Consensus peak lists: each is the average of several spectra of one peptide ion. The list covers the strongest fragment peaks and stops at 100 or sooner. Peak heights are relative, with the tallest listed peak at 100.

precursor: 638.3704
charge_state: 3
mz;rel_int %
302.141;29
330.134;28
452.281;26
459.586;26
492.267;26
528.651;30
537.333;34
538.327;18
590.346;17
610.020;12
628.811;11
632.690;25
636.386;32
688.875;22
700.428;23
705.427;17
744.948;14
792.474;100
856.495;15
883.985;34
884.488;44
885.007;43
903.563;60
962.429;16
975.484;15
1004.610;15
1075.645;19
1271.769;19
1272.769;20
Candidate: SGGGAPSKPVATPLRPPPVK
Certainty: 99%
Modifications: none; Formula: C86H145N25O24; Calculated monoisotopic mass: 1912.0894 Da; Residues whose order the peaks leave open: S1-G2, G4-A5, P6-S7, P9-V10, P13-R15, P16-V19
Fragment annotation: 792.47: y15^2, 903.56: y8, 884.49: b19^2+i, 885.01: y18^2, 537.33: y5, 883.99: b19^2, 636.39: y12^2, 302.14: a5, 330.13: b5, 452.28: y8^2, 632.69: precursor-NH3^3, 700.43: y13^2, 688.88: b15^2, 1272.77: y12+i, 1271.77: y12, 1075.65: y10, 538.33: y10^2, 590.35: y18^3, 1004.61: y9, 856.50: y17^2

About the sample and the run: The specimen is from Zea mays. Spectra were acquired by CID fragmentation.